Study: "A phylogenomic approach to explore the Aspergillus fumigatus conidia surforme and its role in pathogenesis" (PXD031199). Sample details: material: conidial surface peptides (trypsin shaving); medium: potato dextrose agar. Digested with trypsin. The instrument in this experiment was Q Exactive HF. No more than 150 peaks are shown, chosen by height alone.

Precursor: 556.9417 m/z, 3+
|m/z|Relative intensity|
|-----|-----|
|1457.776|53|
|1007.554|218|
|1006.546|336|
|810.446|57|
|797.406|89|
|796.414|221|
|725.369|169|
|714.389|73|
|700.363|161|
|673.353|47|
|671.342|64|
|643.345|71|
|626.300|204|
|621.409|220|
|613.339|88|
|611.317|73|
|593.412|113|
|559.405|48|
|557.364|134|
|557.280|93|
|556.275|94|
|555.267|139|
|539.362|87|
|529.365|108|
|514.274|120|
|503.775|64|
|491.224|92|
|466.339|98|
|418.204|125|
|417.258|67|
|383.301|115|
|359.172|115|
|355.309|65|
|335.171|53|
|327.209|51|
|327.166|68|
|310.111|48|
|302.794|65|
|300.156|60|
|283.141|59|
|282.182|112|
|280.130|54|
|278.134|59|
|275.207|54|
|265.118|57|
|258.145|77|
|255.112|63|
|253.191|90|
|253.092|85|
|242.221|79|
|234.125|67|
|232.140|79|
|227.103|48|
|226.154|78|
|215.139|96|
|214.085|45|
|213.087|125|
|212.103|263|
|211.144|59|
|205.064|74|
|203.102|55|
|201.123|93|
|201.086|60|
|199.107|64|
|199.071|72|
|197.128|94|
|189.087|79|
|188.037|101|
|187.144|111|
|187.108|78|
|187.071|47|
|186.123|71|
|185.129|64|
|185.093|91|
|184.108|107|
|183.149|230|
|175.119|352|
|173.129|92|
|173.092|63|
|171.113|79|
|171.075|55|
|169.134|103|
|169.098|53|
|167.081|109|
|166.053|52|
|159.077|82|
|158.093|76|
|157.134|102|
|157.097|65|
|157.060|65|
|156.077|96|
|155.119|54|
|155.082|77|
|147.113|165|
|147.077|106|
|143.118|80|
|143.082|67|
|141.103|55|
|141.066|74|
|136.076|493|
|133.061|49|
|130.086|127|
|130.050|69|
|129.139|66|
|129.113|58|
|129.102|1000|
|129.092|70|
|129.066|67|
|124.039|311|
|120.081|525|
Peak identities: 175.119 y1; 1006.546 y10; 796.414 y8; 1007.554 y10+i; 626.300 y6; 725.369 y7; 555.267 y5; 418.204 y4; 556.275 y5+i; 232.140 y2; 158.093 y1-NH3; 141.066 b2-CH4SO; 205.064 b2; 503.775 y10^2; 278.134 y5^2; 129.113 imm R
Peptide call: GM[Oxidation]NGSSLPIAVAHGEGR
Confidence: very strong, 99%
Runners-up: none
PTMs: oxidation on M2
Calculated mass: 1667.8050 Da
Error: -1.0 ppm
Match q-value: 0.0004
Precursor neutral mass: 1667.803 Da
Order not shown by the fragments: G1-M2, N3-L7, P8-I9, G14-E15